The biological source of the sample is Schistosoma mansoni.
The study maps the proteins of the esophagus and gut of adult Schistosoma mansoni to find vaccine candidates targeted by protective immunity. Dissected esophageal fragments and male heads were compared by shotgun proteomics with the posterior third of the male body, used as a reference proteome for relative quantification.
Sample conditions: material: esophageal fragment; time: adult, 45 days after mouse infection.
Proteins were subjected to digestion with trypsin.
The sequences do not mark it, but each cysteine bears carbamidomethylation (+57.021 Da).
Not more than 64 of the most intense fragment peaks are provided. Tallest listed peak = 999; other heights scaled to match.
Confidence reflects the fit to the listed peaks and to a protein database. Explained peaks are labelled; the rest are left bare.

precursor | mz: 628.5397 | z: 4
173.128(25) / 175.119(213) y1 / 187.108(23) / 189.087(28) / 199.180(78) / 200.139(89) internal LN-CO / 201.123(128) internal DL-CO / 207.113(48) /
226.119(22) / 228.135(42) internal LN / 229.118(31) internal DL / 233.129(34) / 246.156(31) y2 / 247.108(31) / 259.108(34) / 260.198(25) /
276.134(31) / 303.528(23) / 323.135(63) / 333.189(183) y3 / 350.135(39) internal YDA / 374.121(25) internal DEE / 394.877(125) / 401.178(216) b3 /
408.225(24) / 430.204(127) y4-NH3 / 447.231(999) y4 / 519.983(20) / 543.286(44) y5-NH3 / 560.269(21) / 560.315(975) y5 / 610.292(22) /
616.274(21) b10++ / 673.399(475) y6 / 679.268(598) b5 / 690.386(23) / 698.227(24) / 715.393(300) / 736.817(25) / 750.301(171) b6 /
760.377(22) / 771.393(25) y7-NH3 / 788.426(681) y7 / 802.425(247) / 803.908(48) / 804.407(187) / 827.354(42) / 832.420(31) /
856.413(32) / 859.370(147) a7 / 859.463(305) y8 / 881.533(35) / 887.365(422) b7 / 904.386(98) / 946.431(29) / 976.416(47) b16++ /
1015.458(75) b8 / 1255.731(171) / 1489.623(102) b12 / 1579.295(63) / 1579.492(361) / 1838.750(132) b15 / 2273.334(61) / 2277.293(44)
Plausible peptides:
- REDYDAHKTDEEYADLLNSAR: near certain
Formula: C105H159N31O41; Calculated monoisotopic mass: 2510.1310 Da; Precursor error: -0.5 ppm; Matched intensity: 72%; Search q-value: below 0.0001; Observed mass: 2510.130 Da; Residues the ladder does not order: R1-D3, Y4-D5, T9-D10